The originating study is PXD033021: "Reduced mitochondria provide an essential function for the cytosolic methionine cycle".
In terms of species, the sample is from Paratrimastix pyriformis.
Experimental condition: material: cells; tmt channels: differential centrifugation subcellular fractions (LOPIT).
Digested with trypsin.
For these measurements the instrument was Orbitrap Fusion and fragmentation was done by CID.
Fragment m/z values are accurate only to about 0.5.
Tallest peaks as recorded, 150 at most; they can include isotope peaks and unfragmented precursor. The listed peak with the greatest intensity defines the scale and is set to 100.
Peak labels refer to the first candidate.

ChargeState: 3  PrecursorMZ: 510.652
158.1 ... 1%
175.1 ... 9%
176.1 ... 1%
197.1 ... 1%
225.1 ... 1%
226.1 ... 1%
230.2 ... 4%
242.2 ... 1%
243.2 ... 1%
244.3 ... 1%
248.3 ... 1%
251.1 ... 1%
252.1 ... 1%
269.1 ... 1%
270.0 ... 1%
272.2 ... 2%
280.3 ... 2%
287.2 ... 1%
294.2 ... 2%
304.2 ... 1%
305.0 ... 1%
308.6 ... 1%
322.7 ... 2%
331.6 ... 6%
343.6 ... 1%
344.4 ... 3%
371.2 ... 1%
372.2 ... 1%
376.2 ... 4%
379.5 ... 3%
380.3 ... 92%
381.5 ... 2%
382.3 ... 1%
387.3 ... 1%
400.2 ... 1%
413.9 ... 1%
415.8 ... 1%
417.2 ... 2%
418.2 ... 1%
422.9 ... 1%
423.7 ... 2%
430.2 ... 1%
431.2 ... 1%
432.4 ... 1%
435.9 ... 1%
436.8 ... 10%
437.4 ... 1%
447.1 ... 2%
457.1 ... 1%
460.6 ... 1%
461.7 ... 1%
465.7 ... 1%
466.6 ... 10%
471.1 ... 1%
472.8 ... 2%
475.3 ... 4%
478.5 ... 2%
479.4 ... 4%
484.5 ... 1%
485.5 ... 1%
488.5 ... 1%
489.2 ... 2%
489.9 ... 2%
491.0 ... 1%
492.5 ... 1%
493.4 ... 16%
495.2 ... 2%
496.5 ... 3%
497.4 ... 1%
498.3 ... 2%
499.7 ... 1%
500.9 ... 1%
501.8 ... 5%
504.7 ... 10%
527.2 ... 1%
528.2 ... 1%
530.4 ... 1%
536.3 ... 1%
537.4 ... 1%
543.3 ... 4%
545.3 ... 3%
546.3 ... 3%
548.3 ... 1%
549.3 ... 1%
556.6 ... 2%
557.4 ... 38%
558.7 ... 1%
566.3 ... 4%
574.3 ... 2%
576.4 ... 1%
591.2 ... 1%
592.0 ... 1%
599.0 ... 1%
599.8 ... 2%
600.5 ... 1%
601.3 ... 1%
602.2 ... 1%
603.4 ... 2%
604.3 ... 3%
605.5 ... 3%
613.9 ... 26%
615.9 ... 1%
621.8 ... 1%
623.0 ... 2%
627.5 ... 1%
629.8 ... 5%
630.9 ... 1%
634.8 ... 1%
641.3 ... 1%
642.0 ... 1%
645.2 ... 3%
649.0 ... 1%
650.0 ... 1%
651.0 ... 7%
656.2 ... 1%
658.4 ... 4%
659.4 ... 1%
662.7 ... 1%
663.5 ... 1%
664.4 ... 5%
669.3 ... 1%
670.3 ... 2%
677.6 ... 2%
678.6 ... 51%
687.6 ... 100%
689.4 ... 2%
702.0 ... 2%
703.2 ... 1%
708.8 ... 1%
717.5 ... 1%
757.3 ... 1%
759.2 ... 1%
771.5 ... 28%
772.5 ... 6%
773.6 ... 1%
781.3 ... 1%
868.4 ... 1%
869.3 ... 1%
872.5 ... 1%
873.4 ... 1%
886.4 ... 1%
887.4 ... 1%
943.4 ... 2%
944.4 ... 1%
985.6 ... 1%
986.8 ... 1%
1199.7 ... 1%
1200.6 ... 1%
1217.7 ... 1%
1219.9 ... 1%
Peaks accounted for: 175.1: y1 +R, 545.3: y4 +QLE, 658.4: y5 +I, 771.5: y6 +I, 380.3: b3 2+ +(+229.16)-K(+229.16)GD, 436.8: b4 2+ +I, 493.4: b5 2+ +I, 557.4: b6 2+ +Q, 613.9: b7 2+ +L, 678.6: b8 2+ +E, 504.7: prec-H2O 3+, 659.4: y5 isotope, 772.5: y6 isotope
Possible sequences:
#1 (+229.16)-K(+229.16)GDIIQLER, very strong
Modified residues: a TMT 6/10/11-plex tag on the N-terminus and a TMT 6/10/11-plex tag on K1 | Formula: C62[13C]8H122N16[15N]2O19 | Bonds covered: 6 of 8 | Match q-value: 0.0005 | Source protein: glutamate--tRNA ligase (PAPYR_6554, A0ABQ8UM84) | Location: 710-718 | Organism: Paratrimastix pyriformis | Measured neutral mass: 1528.934 Da | Order not shown by the fragments: K1-D3